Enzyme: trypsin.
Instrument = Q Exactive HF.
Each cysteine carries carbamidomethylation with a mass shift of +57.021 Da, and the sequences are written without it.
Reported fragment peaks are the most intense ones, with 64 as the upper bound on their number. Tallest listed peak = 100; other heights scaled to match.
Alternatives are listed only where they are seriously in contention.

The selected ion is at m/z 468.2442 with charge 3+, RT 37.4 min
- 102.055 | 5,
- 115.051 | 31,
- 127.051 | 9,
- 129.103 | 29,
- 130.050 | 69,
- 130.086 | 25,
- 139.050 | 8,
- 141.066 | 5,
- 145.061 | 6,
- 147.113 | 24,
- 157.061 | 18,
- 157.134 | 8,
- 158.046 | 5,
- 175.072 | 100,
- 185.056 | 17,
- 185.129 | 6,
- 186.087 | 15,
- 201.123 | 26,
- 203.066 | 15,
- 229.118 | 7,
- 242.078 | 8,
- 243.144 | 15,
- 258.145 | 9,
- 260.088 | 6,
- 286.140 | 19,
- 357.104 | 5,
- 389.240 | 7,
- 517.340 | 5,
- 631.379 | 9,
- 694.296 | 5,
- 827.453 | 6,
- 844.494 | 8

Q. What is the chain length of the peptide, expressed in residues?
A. 13 residues.

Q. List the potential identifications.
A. DSGDLANVNKLEK
Conf.: 99%
Close rivals: n/a

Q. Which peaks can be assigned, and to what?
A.
147.113,y1
389.240,y3
517.340,y4
631.379,y5
844.494,y7
203.066,b2
260.088,b3
129.103,y1-H2O
130.086,y1-NH3
258.145,y2-H2O
827.453,y7-NH3
185.056,b2-H2O
242.078,b3-H2O
357.104,b4-H2O
175.072,a2
127.051,int. SG-H2O
145.061,int. SG
157.134,int. LA-CO
185.129,int. LA
186.087,int. AN
201.123,int. DL-CO
229.118,int. DL
243.144,int. NK
286.140,int. GDL
102.055,immonium E

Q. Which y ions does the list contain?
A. y1, y3, y4, y5 and y7.